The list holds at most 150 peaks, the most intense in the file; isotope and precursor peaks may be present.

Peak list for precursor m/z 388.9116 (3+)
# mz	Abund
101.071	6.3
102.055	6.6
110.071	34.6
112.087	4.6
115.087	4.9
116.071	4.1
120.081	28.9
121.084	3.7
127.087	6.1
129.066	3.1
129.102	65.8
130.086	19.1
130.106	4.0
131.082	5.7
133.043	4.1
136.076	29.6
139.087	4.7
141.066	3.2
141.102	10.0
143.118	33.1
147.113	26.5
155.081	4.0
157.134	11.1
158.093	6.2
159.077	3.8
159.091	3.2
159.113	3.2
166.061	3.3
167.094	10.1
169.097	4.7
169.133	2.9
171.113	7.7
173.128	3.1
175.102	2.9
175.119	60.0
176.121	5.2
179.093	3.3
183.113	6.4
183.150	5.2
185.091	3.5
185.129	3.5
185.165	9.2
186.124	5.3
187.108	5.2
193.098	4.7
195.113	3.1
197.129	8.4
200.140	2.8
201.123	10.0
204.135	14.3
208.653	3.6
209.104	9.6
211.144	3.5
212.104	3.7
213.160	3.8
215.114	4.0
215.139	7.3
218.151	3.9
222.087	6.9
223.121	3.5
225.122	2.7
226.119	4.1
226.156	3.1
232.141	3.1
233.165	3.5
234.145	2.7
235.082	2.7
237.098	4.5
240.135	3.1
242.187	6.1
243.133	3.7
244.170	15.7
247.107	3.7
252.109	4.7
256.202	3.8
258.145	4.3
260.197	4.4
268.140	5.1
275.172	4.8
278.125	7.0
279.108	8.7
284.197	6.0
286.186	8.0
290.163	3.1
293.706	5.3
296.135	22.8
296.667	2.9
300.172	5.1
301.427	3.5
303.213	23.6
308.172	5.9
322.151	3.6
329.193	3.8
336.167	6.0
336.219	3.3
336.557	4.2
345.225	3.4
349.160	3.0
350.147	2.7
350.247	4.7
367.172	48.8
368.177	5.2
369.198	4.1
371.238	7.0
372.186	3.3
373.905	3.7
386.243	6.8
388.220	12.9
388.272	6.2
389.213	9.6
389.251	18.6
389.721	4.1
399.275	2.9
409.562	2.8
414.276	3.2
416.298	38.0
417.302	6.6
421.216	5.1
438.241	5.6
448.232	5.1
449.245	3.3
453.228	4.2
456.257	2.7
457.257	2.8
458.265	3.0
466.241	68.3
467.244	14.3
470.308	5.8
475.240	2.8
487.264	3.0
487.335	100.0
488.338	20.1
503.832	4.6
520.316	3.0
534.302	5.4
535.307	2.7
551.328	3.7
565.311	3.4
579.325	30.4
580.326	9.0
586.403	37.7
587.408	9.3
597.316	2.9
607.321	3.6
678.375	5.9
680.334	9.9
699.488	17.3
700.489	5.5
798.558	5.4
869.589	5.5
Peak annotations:
175.119	y(1) +R
303.213	y(2) +K
416.298	y(3) +L
208.653	y(3)(2+)
487.335	y(4) +A
244.170	y(4)(2+)
586.403	y(5) +V
293.706	y(5)(2+)
699.488	y(6) +L
350.247	y(6)(2+)
798.558	y(7) +V
869.589	y(8) +A
503.832	y(9)(2+) +H
159.077	b(1) +(+57.02)-T
296.135	b(2) +H
367.172	b(3) +A
466.241	b(4) +V
579.325	b(5) +L
290.163	b(5)(2+)
158.093	y(1)-NH3
286.186	y(2)-NH3
399.275	y(3)-NH3
200.140	y(3)-NH3(2+)
470.308	y(4)-NH3
278.125	b(2)-H2O
349.160	b(3)-H2O
448.232	b(4)-H2O
131.082	a(1)
268.140	a(2)
551.328	a(5)
143.118	internal-AV-CO
157.134	internal-AL-CO
171.113	internal-AV
185.129	internal-AL
185.165	internal-VL-CO
209.104	internal-HA
213.160	internal-VL
242.187	internal-LK
284.197	internal-AVL
308.172	internal-HAV
110.071	imm. H
112.087	imm. R-NH3
176.121	y(1)+i
368.177	b(3)+i
417.302	y(3)+i
467.244	b(4)+i
488.338	y(4)+i
580.326	b(5)+i
587.408	y(5)+i
700.489	y(6)+i
Candidate peptides:
1) (+57.02)-THAVLVALKR (confidence 0.90)
Mods: carbamidomethylation on the N-terminus
Elemental formula: C52H93N17O13
Theoretical neutral mass: 1163.7139 Da
Precursor mass error: -0.8 ppm

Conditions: Origin (species): Equus caballus. Enzyme: trypsin. Mass spectrometer Q Exactive HF, fragmentation HCD.